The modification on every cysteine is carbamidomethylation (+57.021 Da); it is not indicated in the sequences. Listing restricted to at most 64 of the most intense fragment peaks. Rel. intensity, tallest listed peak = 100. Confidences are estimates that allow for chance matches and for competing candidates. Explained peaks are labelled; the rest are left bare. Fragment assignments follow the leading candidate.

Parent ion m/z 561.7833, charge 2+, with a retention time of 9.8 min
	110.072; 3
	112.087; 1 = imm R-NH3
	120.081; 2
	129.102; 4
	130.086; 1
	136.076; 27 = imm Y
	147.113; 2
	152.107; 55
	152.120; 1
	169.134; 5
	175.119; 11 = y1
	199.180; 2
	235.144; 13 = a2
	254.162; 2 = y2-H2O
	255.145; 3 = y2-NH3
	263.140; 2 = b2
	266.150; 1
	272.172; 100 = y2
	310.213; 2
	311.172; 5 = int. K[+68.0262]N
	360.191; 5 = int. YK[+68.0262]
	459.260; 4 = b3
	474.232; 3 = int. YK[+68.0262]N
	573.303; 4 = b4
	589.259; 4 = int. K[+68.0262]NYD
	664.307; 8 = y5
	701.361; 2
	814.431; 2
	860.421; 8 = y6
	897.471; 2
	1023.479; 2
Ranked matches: {"VYK[+68.0262]NYDPR": "almost certain, 99%"}
Mods: crotonylation on K3; Mass error: +1.3 ppm; Explained intensity: 70%; Cleavages seen: 5 of 7; Source protein: Citrate synthase (gltA, P0ABH7); Residues: 308-315; Observed mass: 1121.552 Da; Order taken from the database: V1-Y2, Y5-D6

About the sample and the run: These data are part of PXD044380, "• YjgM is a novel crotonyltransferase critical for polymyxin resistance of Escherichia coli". Biological source: Escherichia coli. Experimental condition: material: whole-cell protein; genotype: wild type; extract: crotonyl-lysine peptide enrichment. Cleavage enzyme: trypsin. Setup: Q Exactive, HCD.